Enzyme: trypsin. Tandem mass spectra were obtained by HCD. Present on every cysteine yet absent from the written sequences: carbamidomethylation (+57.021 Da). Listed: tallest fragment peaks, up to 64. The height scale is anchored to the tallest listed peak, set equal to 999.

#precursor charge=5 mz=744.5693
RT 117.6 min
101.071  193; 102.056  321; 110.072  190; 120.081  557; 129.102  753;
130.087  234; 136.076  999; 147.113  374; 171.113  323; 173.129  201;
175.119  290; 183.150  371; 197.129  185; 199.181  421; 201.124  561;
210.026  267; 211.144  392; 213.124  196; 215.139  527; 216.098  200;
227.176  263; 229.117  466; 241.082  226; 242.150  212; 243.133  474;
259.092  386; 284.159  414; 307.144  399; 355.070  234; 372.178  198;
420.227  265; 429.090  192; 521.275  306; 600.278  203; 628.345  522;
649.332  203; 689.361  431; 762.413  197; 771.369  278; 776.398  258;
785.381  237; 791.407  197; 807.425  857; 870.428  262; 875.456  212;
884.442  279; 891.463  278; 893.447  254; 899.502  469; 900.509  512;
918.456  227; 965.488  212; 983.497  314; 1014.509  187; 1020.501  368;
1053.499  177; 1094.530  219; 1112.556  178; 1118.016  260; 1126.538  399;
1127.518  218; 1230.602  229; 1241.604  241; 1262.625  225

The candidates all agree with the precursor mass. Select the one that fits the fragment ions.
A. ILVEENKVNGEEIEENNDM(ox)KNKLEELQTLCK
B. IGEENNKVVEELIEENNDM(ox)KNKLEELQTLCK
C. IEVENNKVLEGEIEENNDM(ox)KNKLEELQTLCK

B, namely IGEENNKVVEELIEENNDM(ox)KNKLEELQTLCK. How many b and y ions match? 10 for A, 15 for B and 10 for C.

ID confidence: firm, 99%
Assigned peaks: imm Q 101.071, imm E 102.056, y1-H2O+ 129.102, y1-NH3+ 130.087, y1+ 147.113, b2+ 171.113, y2+ 307.144, internal EEL 372.178, y3+ 420.227, y4+ 521.275, y5+ 649.332, y6+ 762.413, b7+ 785.381, b8+ 884.442, y7+ 891.463, b9-H2O+ 965.488, b9+ 983.497, y8+ 1020.501, y17-NH3++ 1053.499, b10-H2O+ 1094.530, b10+ 1112.556, y18-NH3++ 1118.016, y18++ 1126.538, y20-H2O++ 1230.602, b11+ 1241.604